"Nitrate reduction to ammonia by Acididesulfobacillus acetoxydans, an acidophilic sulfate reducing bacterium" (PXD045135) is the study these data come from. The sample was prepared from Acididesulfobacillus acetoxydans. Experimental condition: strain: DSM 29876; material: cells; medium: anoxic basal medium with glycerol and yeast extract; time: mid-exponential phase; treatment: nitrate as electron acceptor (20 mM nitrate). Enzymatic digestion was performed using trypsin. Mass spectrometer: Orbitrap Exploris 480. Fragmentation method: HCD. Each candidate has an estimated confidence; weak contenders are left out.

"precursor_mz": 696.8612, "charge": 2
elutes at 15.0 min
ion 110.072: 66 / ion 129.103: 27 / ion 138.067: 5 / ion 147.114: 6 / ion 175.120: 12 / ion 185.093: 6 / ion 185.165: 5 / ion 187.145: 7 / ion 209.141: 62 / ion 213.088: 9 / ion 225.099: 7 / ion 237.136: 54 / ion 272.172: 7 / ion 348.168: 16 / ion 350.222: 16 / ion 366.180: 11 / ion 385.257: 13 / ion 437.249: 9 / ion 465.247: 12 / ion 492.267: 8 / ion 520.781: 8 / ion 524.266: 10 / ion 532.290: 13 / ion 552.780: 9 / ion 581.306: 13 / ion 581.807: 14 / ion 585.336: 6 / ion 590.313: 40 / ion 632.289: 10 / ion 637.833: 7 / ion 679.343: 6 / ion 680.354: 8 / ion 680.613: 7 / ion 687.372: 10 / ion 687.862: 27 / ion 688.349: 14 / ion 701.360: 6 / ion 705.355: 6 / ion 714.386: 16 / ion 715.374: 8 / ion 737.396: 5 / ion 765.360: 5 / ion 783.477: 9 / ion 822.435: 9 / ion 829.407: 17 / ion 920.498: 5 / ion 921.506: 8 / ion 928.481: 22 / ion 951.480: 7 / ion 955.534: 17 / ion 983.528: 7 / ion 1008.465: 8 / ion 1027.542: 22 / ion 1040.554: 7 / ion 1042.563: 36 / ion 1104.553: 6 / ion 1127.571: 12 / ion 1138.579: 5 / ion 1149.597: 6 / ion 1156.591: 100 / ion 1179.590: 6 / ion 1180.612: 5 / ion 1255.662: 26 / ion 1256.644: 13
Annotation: 175.120: y1 +R, 385.257: y3 +PL, 585.336: y5 +AE, 714.386: y6 +E, 829.407: y7 +D, 928.481: y8 +V, 1027.542: y9 +V, 1156.591: y10 +E, 1255.662: y11 +V, 237.136: b2 +HV, 366.180: b3 +E, 465.247: b4 +V, 679.343: b6 +VD, 1008.465: b9 +EAE, 1138.579: y10-18, 348.168: b3-18, 209.141: a2, 687.862: parent-18^2+, 688.349: parent-17^2+, 110.072: immonium H
Best match: HVEVVDEAEPLR, probability 0.99
PTMs: none; Calculated mass: 1391.7045 Da; Mass error: +2.4 ppm; Protein match: Phosphate acetyltransferase (DEACI_0618, A0A8S0WEB2); Location: 68-79; Measured neutral mass: 1391.708 Da
Probably co-isolated: LVHSGDTSPLLPR, 2+, precursor 696.39. Ions: 272.172: y2, 350.222: b3, 437.249: b4, 783.477: y7, 1042.563: y10